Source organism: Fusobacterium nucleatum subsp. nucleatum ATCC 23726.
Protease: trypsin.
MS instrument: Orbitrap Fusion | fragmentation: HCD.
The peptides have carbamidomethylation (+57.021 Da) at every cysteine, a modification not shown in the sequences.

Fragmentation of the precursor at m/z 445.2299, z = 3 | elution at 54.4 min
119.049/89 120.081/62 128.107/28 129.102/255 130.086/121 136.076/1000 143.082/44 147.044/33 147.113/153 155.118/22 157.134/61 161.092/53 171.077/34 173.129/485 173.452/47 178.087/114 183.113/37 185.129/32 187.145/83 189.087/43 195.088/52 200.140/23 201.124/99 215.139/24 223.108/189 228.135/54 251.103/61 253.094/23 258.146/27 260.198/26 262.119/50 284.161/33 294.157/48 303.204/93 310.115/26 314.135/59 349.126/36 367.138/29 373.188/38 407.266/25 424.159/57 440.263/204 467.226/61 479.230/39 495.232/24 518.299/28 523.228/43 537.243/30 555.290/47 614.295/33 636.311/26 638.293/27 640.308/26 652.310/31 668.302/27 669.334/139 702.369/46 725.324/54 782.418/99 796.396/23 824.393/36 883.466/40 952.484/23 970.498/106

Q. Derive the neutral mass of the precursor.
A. 1332.668 Da, from (m/z − 1.00728) × 3.

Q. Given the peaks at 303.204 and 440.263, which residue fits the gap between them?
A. The two peaks differ by 137.059; this matches histidine (H), residue mass 137.059.

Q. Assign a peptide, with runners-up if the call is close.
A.
* YSISTLNDHGVK | 99%

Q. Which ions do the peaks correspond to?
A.
y1-H2O: 129.10
y1-NH3: 130.09
imm(Y): 136.08
y1: 147.11
int ST-CO: 161.09
int ST-H2O: 171.08
int SI-CO: 173.13
int SI-H2O: 183.11
int TL-CO: 187.15
int ST: 189.09
int HG: 195.09
int LN-CO: 200.14
int SI: 201.12
int TL: 215.14
a2: 223.11
int LN: 228.14
b2: 251.10
int DH: 253.09
int HGV: 294.16
y3: 303.20
int DHG: 310.12
int NDH: 367.14
int NDHG: 424.16
y4: 440.26
y5: 555.29
y6-NH3: 652.31
y6: 669.33
y7: 782.42
y8: 883.47
y9-H2O: 952.48
y9: 970.50

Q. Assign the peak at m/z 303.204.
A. You are looking at y3 at m/z 303.204, which corresponds to the last 3 residues (GVK), charge 1+.

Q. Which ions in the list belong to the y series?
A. y1, y3, y4, y5, y6, y7, y8 and y9.

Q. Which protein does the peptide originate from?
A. D-galactose/methyl-galactoside binding periplasmic protein MglB (mglB, D5RD12), residues 196 to 207.